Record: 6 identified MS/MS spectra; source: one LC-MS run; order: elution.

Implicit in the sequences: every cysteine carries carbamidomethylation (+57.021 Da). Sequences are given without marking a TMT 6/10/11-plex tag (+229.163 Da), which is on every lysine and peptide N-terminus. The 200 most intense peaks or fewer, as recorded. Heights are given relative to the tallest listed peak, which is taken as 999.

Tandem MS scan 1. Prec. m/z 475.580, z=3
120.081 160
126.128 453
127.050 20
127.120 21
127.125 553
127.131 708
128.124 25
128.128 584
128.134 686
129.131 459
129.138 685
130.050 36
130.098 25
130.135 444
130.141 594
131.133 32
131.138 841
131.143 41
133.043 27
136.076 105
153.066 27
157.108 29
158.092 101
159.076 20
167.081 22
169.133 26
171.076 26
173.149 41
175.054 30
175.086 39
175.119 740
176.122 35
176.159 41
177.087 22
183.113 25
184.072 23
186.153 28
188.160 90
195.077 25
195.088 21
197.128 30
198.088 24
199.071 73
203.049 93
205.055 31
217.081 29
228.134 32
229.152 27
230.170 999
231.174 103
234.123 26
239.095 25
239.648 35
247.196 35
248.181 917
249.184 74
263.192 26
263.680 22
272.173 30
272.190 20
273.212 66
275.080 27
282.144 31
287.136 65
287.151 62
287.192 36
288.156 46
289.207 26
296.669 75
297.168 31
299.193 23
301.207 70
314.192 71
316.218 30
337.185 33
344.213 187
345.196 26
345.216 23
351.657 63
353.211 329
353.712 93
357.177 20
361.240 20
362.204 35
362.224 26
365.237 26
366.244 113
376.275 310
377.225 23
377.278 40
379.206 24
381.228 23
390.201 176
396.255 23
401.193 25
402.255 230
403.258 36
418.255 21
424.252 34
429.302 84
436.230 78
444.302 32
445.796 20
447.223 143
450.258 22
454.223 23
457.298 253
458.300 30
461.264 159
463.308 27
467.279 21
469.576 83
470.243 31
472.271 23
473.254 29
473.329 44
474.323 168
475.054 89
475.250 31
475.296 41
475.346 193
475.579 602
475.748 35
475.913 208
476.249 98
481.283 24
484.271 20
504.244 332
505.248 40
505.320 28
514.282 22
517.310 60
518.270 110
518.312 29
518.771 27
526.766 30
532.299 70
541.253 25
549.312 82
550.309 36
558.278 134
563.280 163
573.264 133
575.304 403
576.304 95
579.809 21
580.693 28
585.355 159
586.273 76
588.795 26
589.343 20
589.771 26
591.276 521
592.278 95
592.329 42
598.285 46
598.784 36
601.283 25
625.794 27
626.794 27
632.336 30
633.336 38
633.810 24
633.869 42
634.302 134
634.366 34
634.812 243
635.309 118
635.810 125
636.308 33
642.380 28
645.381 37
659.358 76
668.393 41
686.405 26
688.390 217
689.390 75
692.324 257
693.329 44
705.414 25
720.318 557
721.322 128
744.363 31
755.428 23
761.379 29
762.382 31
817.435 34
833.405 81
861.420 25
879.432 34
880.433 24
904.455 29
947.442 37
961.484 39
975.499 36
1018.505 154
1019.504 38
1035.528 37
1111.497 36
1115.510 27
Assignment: CGGSELNFRR (99%)
Theoretical neutral mass: 1423.7193 Da; Intensity explained: 65%; Measured neutral mass: 1423.718 Da
Ions assigned: 120.081 immonium F, 126.128 tag reporter, 127.120 tag reporter, 127.125 tag reporter, 127.131 tag reporter, 128.124 tag reporter, 128.128 tag reporter, 128.134 tag reporter, 129.131 tag reporter, 129.138 tag reporter, 130.135 tag reporter, 130.141 tag reporter, 131.133 tag reporter, 131.138 tag reporter, 131.143 tag reporter, 133.043 immonium C(cam), 157.108 y1-H2O, 158.092 y1-NH3, 175.119 y1, 176.122 y1 13C, 199.071 SE-H2O internal, 217.081 SE internal, 228.134 LN internal, 230.170 intact tag, 231.174 intact tag 13C, 239.648 y3²⁺, 296.669 y4²⁺, 297.168 y4²⁺ 13C, 314.192 y2-NH3, 353.211 y5²⁺, 353.712 y5²⁺ 13C, 357.177 ELN internal, 362.204 a1, 390.201 b1, 447.223 b2, 461.264 y3-NH3, 469.576 prec-H2O³⁺, 475.579 prec³⁺, 475.913 prec³⁺ 13C, 476.249 prec³⁺ 13C2, 504.244 b3, 505.248 b3 13C, 518.270 y9²⁺, 518.771 y9²⁺ 13C, 563.280 a4, 573.264 b4-H2O, 575.304 y4-NH3, 576.304 y4-NH3 13C, 591.276 b4, 592.278 b4 13C, 592.329 y4, 688.390 y5-NH3, 689.390 y5-NH3 13C, 692.324 a5, 693.329 a5 13C, 705.414 y5, 720.318 b5, 721.322 b5 13C, 817.435 y6-NH3, 833.405 b6, 904.455 y7-NH3, 947.442 b7, 961.484 y8-NH3, 1018.505 y9-NH3, 1019.504 y9-NH3 13C, 1035.528 y9

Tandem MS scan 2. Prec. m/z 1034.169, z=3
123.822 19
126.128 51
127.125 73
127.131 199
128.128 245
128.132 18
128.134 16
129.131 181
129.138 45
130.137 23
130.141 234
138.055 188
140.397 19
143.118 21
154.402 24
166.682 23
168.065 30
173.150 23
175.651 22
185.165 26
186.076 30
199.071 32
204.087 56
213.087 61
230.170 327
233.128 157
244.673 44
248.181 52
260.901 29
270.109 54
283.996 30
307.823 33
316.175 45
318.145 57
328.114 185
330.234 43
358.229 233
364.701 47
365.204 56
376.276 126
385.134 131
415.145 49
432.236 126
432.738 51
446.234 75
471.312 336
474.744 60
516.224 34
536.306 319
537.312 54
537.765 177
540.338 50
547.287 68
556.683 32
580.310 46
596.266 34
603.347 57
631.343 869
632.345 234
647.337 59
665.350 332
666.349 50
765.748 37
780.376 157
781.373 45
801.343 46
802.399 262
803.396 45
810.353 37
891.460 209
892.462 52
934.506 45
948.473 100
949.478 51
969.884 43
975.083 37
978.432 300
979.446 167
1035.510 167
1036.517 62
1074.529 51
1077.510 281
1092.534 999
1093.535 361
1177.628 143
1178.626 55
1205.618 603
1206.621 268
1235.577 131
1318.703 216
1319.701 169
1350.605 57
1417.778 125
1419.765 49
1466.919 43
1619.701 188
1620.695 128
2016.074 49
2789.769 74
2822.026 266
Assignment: QICPYGSGIIVGPDDSAVDM[Oxidation]DECK (90%)
Theoretical neutral mass: 3099.4605 Da; Intensity explained: 72%; Measured neutral mass: 3099.485 Da
Ions assigned: 126.128 tag reporter, 127.125 tag reporter, 127.131 tag reporter, 128.128 tag reporter, 128.132 tag reporter, 128.134 tag reporter, 129.131 tag reporter, 129.138 tag reporter, 130.137 tag reporter, 130.141 tag reporter, 213.087 PD internal, 230.170 intact tag, 270.109 GPD internal, 318.145 PYG internal, 328.114 PDD internal, 330.234 a1, 358.229 b1, 376.276 y1, 385.134 GPDD internal, 415.145 PDDS internal, 471.312 b2, 536.306 y2, 537.312 y2 13C, 603.347 a3, 631.343 b3, 632.345 b3 13C, 647.337 y3-H2O, 665.350 y3, 666.349 y3 13C, 780.376 y4, 781.373 y4 13C, 891.460 b5, 892.462 b5 13C, 948.473 b6, 949.478 b6 13C, 1074.529 b8-H2O, 1077.510 y7-CH4SO, 1092.534 b8, 1093.535 b8 13C, 1177.628 a9, 1178.626 a9 13C, 1205.618 b9, 1206.621 b9 13C, 1235.577 y21²⁺, 1318.703 b10, 1319.701 b10 13C, 1350.605 y10-CH4SO, 1417.778 b11, 1619.701 y13-CH4SO, 1620.695 y13-CH4SO 13C

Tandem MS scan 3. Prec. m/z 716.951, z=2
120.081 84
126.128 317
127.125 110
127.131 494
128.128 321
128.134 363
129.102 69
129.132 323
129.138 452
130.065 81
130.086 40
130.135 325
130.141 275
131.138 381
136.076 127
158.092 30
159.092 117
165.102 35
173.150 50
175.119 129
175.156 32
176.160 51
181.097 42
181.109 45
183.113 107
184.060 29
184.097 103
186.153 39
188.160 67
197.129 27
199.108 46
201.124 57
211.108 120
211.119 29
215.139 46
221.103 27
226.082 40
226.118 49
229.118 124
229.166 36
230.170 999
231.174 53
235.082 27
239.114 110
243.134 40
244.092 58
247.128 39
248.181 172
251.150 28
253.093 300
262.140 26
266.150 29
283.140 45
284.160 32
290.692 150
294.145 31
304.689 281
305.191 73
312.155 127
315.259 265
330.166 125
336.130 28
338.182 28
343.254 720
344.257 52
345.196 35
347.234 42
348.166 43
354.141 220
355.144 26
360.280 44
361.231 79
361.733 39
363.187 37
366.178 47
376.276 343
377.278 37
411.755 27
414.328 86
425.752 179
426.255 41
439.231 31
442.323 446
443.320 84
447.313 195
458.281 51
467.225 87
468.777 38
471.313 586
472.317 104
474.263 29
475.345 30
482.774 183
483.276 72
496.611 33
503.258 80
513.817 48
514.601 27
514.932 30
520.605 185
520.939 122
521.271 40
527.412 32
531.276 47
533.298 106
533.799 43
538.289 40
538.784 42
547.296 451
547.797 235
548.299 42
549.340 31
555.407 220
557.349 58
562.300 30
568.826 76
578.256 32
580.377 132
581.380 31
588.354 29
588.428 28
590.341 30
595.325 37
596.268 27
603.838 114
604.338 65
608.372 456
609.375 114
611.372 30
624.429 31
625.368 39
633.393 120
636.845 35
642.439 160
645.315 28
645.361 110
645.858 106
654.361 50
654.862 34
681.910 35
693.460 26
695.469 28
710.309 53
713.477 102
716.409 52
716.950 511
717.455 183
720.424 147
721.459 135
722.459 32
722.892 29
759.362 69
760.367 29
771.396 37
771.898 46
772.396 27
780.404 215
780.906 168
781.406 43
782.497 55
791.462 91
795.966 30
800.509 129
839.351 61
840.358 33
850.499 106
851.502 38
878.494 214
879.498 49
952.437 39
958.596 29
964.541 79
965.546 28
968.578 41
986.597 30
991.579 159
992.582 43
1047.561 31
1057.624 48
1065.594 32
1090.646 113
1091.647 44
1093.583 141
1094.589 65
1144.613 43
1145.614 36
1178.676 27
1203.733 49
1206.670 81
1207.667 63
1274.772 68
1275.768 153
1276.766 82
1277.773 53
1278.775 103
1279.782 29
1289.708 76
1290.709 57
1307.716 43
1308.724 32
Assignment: LVISASWAK (99%)
Theoretical neutral mass: 1431.8855 Da; Intensity explained: 44%; Measured neutral mass: 1431.887 Da
Ions assigned: 126.128 tag reporter, 127.125 tag reporter, 127.131 tag reporter, 128.128 tag reporter, 128.134 tag reporter, 129.132 tag reporter, 129.138 tag reporter, 130.135 tag reporter, 130.141 tag reporter, 131.138 tag reporter, 159.092 immonium W, 230.170 intact tag, 231.174 intact tag 13C, 315.259 a1, 343.254 b1, 344.257 b1 13C, 376.276 y1, 377.278 y1 13C, 414.328 a2, 442.323 b2, 447.313 y2, 527.412 a3, 555.407 b3, 624.429 b4-H2O, 633.393 y3, 642.439 b4, 695.469 b5-H2O, 713.477 b5, 716.950 prec²⁺, 717.455 prec²⁺ 13C, 720.424 y4, 782.497 b6-H2O, 791.462 y5, 800.509 b6, 878.494 y6, 879.498 y6 13C, 968.578 b7-H2O, 991.579 y7, 992.582 y7 13C, 1057.624 b8, 1090.646 y8, 1091.647 y8 13C

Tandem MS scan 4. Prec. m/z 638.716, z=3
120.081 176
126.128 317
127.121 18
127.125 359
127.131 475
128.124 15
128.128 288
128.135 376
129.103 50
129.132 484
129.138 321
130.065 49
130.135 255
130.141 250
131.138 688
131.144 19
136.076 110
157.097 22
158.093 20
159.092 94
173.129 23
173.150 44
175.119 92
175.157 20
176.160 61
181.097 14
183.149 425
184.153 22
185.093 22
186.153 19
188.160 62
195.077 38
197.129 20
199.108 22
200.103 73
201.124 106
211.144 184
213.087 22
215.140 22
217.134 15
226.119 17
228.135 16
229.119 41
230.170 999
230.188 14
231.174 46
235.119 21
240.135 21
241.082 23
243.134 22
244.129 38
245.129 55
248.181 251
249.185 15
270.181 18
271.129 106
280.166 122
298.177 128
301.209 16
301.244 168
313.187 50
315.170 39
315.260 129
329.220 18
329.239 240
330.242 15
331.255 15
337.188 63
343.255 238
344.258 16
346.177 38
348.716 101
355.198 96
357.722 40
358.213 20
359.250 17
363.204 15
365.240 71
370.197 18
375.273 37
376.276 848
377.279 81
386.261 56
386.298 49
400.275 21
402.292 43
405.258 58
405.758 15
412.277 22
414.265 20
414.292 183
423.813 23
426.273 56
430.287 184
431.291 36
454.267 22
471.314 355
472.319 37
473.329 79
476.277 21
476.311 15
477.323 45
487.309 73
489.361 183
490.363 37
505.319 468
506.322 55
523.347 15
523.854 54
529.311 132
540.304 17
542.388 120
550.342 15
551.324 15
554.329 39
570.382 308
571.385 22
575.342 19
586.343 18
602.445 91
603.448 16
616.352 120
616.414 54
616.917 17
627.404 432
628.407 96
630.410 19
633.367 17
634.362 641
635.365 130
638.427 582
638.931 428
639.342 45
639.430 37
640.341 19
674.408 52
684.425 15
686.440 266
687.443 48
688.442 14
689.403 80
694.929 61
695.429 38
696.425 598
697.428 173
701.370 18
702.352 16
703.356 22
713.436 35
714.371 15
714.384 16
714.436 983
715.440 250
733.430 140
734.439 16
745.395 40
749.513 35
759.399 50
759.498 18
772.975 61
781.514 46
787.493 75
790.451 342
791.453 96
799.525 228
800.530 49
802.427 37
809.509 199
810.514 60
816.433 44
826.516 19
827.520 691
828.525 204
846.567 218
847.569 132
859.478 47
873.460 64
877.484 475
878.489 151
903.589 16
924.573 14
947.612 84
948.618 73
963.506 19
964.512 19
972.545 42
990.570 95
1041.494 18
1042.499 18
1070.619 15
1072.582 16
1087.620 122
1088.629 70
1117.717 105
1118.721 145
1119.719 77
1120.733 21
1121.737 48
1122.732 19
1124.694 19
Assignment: IAGVGSLPLSGVEEK (99%)
Theoretical neutral mass: 1913.1239 Da; Intensity explained: 70%; Measured neutral mass: 1913.126 Da
Ions assigned: 126.128 tag reporter, 127.121 tag reporter, 127.125 tag reporter, 127.131 tag reporter, 128.124 tag reporter, 128.128 tag reporter, 128.135 tag reporter, 129.103 GV-CO internal, 129.132 tag reporter, 129.138 tag reporter, 130.135 tag reporter, 130.141 tag reporter, 131.138 tag reporter, 131.144 tag reporter, 157.097 GV internal, 173.129 SL-CO internal, 183.149 LP-CO internal, 184.153 LP-CO internal 13C, 201.124 SL internal, 211.144 LP internal, 226.119 VGS-H2O internal, 228.135 AGV internal, 229.119 VE internal, 230.170 intact tag, 231.174 intact tag 13C, 244.129 VGS internal, 280.166 SLP-H2O internal, 298.177 SLP internal, 315.260 a1, 343.255 b1, 344.258 b1 13C, 355.198 GSLP internal, 358.213 y4-H2O²⁺, 359.250 y1-NH3, 376.276 y1, 377.279 y1 13C, 386.298 a2, 414.292 b2, 454.267 PLSGV internal, 471.314 b3, 472.319 b3 13C, 487.309 y2-H2O, 505.319 y2, 506.322 y2 13C, 542.388 a4, 570.382 b4, 571.385 b4 13C, 616.352 y3-H2O, 627.404 b5, 628.407 b5 13C, 634.362 y3, 635.365 y3 13C, 686.440 a6, 687.443 a6 13C, 688.442 a6 13C2, 696.425 b6-H2O, 697.428 b6-H2O 13C, 714.436 b6, 715.440 b6 13C, 733.430 y4, 734.439 y4 13C, 790.451 y5, 791.453 y5 13C, 799.525 a7, 800.530 a7 13C, 809.509 b7-H2O, 810.514 b7-H2O 13C, 827.520 b7, 828.525 b7 13C, 859.478 y6-H2O, 877.484 y6, 878.489 y6 13C, 924.573 b8, 990.570 y7, 1087.620 y8, 1088.629 y8 13C, 1124.694 b10
Apparently also in the isolation window: VTPFILK, charge 2, m/z 638.43; its peaks: 430.287 b2, 489.361 y2, 602.445 y3, 674.408 b4, 749.513 y4, 787.493 b5, 846.567 y5, 947.612 y6

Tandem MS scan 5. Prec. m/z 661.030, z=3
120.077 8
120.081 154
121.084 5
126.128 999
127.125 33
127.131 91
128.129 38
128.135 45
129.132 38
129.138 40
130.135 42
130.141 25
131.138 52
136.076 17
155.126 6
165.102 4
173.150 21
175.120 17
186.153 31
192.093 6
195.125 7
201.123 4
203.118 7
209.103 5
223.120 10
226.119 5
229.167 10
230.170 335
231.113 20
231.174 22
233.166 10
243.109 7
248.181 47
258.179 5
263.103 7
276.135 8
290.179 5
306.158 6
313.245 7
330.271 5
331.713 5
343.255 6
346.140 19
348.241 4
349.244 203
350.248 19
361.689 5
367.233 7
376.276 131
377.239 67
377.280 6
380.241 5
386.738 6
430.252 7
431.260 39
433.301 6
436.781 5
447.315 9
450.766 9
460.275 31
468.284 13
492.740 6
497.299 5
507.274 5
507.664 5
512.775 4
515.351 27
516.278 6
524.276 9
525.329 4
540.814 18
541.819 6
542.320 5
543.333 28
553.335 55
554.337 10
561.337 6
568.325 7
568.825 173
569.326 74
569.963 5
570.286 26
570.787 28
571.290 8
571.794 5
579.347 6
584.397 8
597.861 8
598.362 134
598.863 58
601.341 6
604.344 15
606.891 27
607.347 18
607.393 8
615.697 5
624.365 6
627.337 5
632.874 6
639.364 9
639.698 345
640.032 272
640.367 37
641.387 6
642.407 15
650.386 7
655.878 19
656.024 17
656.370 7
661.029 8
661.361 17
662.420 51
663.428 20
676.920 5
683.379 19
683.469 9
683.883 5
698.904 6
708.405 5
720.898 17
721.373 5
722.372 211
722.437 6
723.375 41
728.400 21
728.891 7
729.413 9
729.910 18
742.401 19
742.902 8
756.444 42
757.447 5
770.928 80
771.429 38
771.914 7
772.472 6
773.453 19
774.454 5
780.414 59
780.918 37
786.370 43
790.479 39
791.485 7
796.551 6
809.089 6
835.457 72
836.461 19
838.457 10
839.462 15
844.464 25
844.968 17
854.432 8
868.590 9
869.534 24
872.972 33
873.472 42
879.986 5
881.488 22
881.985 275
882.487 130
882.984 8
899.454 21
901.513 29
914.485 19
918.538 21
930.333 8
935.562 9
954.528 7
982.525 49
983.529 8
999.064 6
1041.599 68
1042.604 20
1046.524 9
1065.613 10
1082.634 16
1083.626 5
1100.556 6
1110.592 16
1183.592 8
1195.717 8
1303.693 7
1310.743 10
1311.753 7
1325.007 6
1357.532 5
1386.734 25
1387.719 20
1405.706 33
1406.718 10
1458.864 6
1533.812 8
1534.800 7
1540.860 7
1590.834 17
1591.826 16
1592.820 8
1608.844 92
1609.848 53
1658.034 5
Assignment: FM[Oxidation]FDLFQQFRK (99%)
Theoretical neutral mass: 1980.0697 Da; Intensity explained: 59%; Measured neutral mass: 1980.068 Da
Ions assigned: 120.081 immonium F, 121.084 immonium F 13C, 126.128 tag reporter, 127.125 tag reporter, 127.131 tag reporter, 128.129 tag reporter, 128.135 tag reporter, 129.132 tag reporter, 129.138 tag reporter, 130.135 tag reporter, 130.141 tag reporter, 131.138 tag reporter, 230.170 intact tag, 231.174 intact tag 13C, 258.179 y2-NH3²⁺, 331.713 y3-NH3²⁺, 349.244 a1, 350.248 a1 13C, 376.276 y1, 377.239 b1, 377.280 y1 13C, 460.275 b2-CH4SO, 468.284 y5²⁺, 515.351 y2-NH3, 524.276 b2, 598.362 y7²⁺, 598.863 y7²⁺ 13C, 607.347 b3-CH4SO, 639.698 prec-CH4SO³⁺, 640.032 prec-CH4SO³⁺ 13C, 640.367 prec-CH4SO³⁺ 13C2, 655.878 y8²⁺, 661.029 prec³⁺, 661.361 prec³⁺ 13C, 720.898 y9-NH3²⁺, 722.372 b4-CH4SO, 723.375 b4-CH4SO 13C, 729.413 y9²⁺, 786.370 b4, 790.479 y4-NH3, 791.485 y4-NH3 13C, 835.457 b5-CH4SO, 836.461 b5-CH4SO 13C, 899.454 b5, 918.538 y5-NH3, 935.562 y5, 982.525 b6-CH4SO, 983.529 b6-CH4SO 13C, 1046.524 b6, 1065.613 y6-NH3, 1082.634 y6, 1195.717 y7, 1310.743 y8, 1311.753 y8 13C

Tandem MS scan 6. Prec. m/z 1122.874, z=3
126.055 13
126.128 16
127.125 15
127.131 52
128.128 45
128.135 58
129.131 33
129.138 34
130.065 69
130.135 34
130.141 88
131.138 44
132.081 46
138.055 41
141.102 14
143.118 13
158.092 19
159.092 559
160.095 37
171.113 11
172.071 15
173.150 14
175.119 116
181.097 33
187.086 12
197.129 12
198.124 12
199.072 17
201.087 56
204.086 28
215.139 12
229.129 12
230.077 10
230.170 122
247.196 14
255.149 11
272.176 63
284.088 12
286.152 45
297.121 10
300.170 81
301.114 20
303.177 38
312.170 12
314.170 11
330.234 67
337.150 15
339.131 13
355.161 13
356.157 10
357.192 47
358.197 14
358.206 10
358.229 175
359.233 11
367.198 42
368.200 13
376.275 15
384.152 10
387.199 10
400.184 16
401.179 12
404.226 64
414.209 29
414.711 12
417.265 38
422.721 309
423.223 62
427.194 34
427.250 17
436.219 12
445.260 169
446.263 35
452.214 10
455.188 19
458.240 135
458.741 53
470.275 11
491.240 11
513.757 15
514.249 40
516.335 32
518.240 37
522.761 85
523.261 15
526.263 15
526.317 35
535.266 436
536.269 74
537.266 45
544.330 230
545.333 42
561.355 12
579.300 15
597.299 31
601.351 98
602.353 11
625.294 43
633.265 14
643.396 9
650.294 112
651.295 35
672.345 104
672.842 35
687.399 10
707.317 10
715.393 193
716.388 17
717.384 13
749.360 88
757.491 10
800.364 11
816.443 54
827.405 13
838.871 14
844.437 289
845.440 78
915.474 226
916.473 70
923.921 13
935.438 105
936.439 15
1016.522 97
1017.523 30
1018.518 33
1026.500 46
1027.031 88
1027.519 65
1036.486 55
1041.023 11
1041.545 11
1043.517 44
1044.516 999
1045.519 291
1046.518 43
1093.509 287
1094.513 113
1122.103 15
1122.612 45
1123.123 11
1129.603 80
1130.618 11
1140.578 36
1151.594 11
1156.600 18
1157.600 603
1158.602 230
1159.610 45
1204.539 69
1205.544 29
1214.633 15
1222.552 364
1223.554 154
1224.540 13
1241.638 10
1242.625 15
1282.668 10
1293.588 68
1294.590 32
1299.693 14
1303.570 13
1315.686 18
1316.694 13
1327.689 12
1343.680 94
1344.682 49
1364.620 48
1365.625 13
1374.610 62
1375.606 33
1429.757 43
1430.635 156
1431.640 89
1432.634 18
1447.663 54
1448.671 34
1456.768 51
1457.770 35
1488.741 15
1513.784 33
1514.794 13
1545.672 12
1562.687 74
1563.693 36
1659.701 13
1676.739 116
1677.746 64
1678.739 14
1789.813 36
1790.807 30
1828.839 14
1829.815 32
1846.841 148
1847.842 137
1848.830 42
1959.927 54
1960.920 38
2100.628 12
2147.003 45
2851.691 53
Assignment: QSVGNEAEIWLGLNDM[Oxidation]AAEGTWVDMTGAR (99%)
Theoretical neutral mass: 3365.5859 Da; Intensity explained: 77%; Measured neutral mass: 3365.600 Da
Ions assigned: 126.128 tag reporter, 127.125 tag reporter, 127.131 tag reporter, 128.128 tag reporter, 128.135 tag reporter, 129.131 tag reporter, 129.138 tag reporter, 130.135 tag reporter, 130.141 tag reporter, 131.138 tag reporter, 143.118 LG-CO internal, 158.092 y1-NH3, 159.092 immonium W, 160.095 immonium W 13C, 171.113 LG internal, 172.071 GN internal, 175.119 y1, 201.087 EA internal, 229.129 y2-NH3, 230.077 ND internal, 230.170 intact tag, 272.176 IW-CO internal, 286.152 y3-NH3, 300.170 IW internal, 301.114 GNE internal, 303.177 y3, 314.170 AEI internal, 330.234 a1, 357.192 WLG internal, 358.197 WLG internal 13C, 358.229 b1, 359.233 b1 13C, 387.199 y4-NH3, 400.184 VGNE internal, 401.179 WVD internal, 404.226 y4, 417.265 a2, 427.250 b2-H2O, 445.260 b2, 446.263 b2 13C, 470.275 IWLG internal, 516.335 a3, 518.240 y5-NH3, 526.317 b3-H2O, 535.266 y5, 536.269 y5 13C, 544.330 b3, 545.333 b3 13C, 601.351 b4, 602.353 b4 13C, 633.265 y6-NH3, 650.294 y6, 651.295 y6 13C, 687.399 a5, 715.393 b5, 749.360 y7, 816.443 a6, 827.405 b6-NH3, 844.437 b6, 845.440 b6 13C, 915.474 b7, 916.473 b7 13C, 935.438 y8, 936.439 y8 13C, 1016.522 a8, 1017.523 a8 13C, 1018.518 a8 13C2, 1026.500 b8-H2O, 1036.486 y9, 1044.516 b8, 1045.519 b8 13C, 1046.518 b8 13C2, 1093.509 y10, 1094.513 y10 13C, 1129.603 a9, 1140.578 b9-NH3, 1157.600 b9, 1158.602 b9 13C, 1159.610 b9 13C2, 1204.539 y11-H2O, 1205.544 y11-H2O 13C, 1222.552 y11, 1223.554 y11 13C, 1293.588 y12, 1294.590 y12 13C, 1315.686 a10, 1316.694 a10 13C, 1343.680 b10, 1344.682 b10 13C, 1364.620 y13, 1365.625 y13 13C, 1447.663 y14-CH4SO, 1448.671 y14-CH4SO 13C, 1456.768 b11, 1457.770 b11 13C, 1513.784 b12, 1514.794 b12 13C, 1562.687 y15-CH4SO, 1563.693 y15-CH4SO 13C, 1676.739 y16-CH4SO, 1677.746 y16-CH4SO 13C, 1678.739 y16-CH4SO 13C2, 1789.813 y17-CH4SO, 1790.807 y17-CH4SO 13C, 1846.841 y18-CH4SO, 1847.842 y18-CH4SO 13C, 1848.830 y18-CH4SO 13C2, 1959.927 y19-CH4SO, 1960.920 y19-CH4SO 13C

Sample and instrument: Organism: Homo sapiens. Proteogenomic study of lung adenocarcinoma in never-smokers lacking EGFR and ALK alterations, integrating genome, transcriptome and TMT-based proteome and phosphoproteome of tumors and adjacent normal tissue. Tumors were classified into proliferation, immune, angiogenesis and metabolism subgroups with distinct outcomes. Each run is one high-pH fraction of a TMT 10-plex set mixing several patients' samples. Sample conditions: material: lung tissue; clinical group: never-smoker lung adenocarcinoma without EGFR or ALK alteration; extract: tryptic peptides, high-pH reversed-phase fraction, global proteome; fraction: 8. Cleavage enzyme: trypsin. Instrument: Q Exactive; fragmentation: HCD.